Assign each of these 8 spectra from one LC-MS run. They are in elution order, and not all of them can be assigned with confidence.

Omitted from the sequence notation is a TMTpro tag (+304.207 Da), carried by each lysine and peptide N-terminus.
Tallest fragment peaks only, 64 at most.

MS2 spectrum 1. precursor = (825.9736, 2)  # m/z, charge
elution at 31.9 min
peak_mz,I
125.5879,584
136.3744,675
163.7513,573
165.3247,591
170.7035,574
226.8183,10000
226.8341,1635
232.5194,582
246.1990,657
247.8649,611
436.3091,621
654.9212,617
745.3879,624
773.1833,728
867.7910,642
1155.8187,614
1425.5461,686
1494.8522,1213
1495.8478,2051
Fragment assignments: no assignments
Leading candidate: no confident match

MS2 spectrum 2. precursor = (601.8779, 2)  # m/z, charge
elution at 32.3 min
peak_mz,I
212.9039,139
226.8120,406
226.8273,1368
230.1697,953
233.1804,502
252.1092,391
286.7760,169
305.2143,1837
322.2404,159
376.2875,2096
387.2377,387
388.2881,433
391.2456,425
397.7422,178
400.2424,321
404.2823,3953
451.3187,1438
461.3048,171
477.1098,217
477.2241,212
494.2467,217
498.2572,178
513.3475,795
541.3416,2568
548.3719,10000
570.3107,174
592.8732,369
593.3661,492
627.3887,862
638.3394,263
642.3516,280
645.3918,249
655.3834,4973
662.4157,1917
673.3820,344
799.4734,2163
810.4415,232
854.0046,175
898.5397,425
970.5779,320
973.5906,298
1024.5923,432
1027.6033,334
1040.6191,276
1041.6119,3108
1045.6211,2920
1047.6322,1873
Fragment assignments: no assignments
Leading candidate: unidentified

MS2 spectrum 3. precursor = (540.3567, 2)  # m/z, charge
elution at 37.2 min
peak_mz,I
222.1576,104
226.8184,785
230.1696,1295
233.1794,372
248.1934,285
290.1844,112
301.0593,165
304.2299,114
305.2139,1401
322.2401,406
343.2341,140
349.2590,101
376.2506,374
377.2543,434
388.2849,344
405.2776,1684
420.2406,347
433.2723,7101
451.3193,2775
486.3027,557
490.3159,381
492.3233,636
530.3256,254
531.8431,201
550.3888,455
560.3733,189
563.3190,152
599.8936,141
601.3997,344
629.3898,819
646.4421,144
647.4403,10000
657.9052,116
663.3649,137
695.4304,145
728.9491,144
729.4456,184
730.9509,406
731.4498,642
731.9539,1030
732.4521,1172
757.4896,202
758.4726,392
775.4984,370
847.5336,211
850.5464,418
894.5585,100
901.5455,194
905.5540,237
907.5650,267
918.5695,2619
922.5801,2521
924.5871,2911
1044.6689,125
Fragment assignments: no assignments
Leading candidate: unassigned

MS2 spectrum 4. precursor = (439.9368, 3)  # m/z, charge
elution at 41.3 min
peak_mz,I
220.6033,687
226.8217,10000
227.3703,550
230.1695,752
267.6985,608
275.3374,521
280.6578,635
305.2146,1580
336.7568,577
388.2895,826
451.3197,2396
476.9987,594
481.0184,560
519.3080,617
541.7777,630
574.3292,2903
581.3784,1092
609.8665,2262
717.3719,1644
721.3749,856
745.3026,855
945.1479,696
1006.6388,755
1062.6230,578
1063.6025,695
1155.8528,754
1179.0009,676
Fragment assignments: no assignments
Leading candidate: none found

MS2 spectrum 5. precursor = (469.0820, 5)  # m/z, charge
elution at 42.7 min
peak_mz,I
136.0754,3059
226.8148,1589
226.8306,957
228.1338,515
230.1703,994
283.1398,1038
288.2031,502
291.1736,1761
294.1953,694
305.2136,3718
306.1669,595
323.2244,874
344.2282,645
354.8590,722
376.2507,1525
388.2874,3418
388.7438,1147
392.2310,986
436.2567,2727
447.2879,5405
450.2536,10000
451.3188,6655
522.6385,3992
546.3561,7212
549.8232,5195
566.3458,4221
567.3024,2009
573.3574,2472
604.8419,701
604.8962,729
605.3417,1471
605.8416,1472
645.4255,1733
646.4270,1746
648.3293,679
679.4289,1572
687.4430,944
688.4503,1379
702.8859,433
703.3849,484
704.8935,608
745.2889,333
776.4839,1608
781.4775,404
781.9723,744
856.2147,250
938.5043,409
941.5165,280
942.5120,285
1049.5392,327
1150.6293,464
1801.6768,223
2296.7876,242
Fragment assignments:
451.32: y1 +K
566.35: y2 +D
679.43: y3 +L
776.48: y4 +P
388.74: y4^2+
604.90: y5^2+ +K
450.25: b5^2+
354.86: b6^3+ +Y
567.30: b7^2+ +A
522.64: b8^3+ +K
136.08: imm. Y
305.21: tag ion
Leading candidate: RAETHYAKPLDK (0.95)
PTMs: only the fixed ones; Cleavages seen: 7 of 11; Taxon: Bdellovibrio bacteriovorus

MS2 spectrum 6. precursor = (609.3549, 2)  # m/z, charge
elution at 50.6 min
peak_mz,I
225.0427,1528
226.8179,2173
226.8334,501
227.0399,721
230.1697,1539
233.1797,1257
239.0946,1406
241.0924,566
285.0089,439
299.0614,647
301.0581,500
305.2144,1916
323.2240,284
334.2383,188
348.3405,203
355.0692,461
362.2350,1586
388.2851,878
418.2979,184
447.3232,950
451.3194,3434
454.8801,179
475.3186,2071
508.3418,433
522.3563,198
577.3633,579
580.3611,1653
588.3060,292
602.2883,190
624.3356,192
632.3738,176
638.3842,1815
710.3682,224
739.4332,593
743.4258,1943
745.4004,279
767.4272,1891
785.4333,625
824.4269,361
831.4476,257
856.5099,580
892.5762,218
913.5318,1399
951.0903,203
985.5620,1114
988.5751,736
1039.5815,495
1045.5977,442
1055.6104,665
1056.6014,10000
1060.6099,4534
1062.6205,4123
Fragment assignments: no assignments
Leading candidate: not identified

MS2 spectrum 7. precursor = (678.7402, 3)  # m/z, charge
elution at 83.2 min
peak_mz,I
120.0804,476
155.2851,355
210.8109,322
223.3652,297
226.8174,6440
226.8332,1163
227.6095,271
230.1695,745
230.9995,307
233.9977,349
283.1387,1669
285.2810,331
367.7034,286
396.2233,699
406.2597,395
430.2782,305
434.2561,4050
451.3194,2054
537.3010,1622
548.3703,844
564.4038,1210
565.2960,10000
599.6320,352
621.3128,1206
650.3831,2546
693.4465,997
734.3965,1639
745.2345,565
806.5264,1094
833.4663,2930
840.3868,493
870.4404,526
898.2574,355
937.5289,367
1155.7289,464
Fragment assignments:
451.32: y1 +K
564.40: y2 +L
693.45: y3 +E
806.53: y4 +I
621.31: b4
734.40: b5 +L
833.47: b6 +V
283.14: PGQ internal
396.22: PGQL internal
Leading candidate: GGSDLVPGQLIELK (0.99)
PTMs: only the fixed ones; Cleavages seen: 7 of 13; Taxon: Bdellovibrio bacteriovorus

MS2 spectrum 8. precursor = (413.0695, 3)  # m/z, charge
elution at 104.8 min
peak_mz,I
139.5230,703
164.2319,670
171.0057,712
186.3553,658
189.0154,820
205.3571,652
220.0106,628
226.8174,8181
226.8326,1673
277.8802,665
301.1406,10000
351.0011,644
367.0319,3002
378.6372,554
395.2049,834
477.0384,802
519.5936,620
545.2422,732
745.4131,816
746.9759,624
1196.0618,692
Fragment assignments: no assignments
Leading candidate: not identified

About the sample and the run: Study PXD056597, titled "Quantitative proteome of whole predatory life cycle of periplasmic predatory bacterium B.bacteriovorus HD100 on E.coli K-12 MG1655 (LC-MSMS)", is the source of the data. Sample organism: Bdellovibrio bacteriovorus HD100. Recorded for this sample: strain: HD100 and K-12 MG1655; material: cell pellet; genotype: wild type; medium: Ca/HEPES buffer. Proteolysis was carried out with trypsin. Source instrument: Orbitrap Fusion Lumos.